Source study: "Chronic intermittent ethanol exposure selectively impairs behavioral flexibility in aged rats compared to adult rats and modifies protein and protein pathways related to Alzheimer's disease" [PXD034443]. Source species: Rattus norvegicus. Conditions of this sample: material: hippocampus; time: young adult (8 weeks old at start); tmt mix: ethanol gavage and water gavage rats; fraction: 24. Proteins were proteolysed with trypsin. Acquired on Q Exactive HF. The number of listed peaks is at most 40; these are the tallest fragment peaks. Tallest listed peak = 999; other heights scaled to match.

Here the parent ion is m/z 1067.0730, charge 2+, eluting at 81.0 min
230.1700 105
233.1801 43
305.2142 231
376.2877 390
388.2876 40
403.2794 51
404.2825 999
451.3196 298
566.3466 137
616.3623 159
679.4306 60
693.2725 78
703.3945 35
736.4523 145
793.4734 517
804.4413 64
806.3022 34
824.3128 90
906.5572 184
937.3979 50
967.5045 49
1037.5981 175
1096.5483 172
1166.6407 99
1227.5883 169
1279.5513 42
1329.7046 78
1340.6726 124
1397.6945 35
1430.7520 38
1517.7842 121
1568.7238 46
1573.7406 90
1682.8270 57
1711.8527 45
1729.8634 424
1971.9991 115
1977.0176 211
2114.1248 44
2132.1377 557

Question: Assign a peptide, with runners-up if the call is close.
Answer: [+304.2071]-VPDSTYEMIGGLDK[+304.2071]
Match probability: 0.99

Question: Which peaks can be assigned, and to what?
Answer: tag ion at 305.21, a1 at 376.29, b1 at 404.28, y1 at 451.32, y2 at 566.35, b3 at 616.36, y3 at 679.43, int PDSTYE at 693.27, b4 at 703.39, y4 at 736.45, y5 at 793.47, b5 at 804.44, y6 at 906.56, b6 at 967.50, y7 at 1037.60, b7 at 1096.55, y8 at 1166.64, b8 at 1227.59, y9 at 1329.70, b9 at 1340.67, b10 at 1397.69, y10 at 1430.75, y11 at 1517.78, b13 at 1682.83, y13-H2O at 1711.85, y13 at 1729.86

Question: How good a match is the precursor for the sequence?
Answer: The error is -0.3 ppm relative to the theoretical m/z of 1067.0733.

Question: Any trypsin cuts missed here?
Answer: Count: 0.

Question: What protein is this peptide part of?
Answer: 26S proteasome regulatory subunit 8 (Psmc5, P62198), residues 143 to 156.